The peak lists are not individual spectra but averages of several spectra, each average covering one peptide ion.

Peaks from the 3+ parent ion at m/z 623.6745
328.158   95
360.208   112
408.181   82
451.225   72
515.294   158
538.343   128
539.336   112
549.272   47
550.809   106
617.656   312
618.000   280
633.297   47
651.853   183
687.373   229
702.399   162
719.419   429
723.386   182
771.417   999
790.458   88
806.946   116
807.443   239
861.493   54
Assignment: QQAPAATTAPAAAPPPRPR (99%)
Bond coverage: 9 of 18 | Order taken from the database: P4-A5, P10-A11, P14-R19
Fragment assignments:
328.158: b3
360.208: y6^2
408.181: b4-NH3
515.294: y10^2
549.272: b6-H2O
550.809: y11^2
617.656: precursor-H2O^3
618.000: precursor-NH3^3
651.853: y13^2
687.373: y14^2
702.399: y6-NH3
719.419: y6
771.417: y16^2
790.458: y7
806.946: y17^2
861.493: y8

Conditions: Origin (species): Zea mays. Method used for fragmentation: CID.